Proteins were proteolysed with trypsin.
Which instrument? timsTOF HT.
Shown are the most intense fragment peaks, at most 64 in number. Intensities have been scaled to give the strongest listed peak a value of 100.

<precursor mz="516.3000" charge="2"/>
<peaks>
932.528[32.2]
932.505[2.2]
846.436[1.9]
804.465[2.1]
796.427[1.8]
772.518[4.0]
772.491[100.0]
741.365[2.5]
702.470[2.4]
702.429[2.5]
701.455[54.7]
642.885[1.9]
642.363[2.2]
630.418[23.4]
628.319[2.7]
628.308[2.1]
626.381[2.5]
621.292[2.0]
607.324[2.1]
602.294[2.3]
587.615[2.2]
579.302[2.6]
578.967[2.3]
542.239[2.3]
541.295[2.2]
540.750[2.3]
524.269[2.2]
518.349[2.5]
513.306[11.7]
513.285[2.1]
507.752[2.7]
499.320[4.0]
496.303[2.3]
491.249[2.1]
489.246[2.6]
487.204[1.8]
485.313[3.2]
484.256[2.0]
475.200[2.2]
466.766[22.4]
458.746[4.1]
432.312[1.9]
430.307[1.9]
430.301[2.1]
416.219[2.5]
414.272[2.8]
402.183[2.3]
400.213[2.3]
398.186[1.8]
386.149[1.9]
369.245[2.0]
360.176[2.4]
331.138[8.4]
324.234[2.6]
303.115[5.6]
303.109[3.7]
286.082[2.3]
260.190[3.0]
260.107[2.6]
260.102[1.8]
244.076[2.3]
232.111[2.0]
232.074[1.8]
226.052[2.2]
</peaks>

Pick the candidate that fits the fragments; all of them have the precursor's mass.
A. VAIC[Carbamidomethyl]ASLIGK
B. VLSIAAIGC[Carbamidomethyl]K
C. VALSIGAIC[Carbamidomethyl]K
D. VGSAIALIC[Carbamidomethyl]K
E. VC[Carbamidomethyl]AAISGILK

VC[Carbamidomethyl]AAISGILK, option E.

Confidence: confident, 99%
Fragment annotation: {"y4": 430.301, "y6 +IS": 630.418, "y7 +A": 701.455, "y8 +A": 772.491, "y9 +C[Carbamidomethyl]": 932.528, "y9^2+": 466.766, "b2 +VC[Carbamidomethyl]": 260.107, "b3 +A": 331.138, "b4 +A": 402.183, "b6 +IS": 602.294, "y5-H2O": 499.320, "a2": 232.111, "C[Carbamidomethyl]A internal": 232.074}